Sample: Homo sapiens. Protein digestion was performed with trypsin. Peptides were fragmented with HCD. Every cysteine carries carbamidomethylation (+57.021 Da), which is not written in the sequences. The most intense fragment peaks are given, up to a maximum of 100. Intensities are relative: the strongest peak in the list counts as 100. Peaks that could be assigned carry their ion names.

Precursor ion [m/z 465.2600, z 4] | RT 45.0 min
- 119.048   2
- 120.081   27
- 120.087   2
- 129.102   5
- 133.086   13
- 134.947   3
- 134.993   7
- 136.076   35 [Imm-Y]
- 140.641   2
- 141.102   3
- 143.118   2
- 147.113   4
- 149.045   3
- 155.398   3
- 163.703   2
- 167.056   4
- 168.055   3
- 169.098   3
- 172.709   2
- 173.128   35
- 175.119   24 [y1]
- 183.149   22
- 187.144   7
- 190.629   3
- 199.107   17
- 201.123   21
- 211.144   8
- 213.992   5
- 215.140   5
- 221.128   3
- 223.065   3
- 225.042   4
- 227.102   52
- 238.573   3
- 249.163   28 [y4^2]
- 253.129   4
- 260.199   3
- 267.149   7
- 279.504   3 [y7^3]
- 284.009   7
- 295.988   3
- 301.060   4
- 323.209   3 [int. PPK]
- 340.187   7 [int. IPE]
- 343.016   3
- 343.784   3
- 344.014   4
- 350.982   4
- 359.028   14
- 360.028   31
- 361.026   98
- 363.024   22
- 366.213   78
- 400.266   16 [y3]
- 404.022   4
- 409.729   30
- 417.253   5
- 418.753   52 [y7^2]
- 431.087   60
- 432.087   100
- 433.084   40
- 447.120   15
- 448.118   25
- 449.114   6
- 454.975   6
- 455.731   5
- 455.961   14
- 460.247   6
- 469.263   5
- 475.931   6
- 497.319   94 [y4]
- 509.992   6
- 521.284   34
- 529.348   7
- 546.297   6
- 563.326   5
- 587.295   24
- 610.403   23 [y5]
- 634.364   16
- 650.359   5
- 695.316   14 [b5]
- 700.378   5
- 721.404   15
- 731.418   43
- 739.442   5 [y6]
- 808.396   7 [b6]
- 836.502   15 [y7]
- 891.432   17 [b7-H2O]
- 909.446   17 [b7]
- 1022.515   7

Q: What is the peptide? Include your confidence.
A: YYRPDLTIPEIPPKR (confidence 0.99)

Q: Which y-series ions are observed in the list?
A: y1, y3, y4, y5, y6 and y7.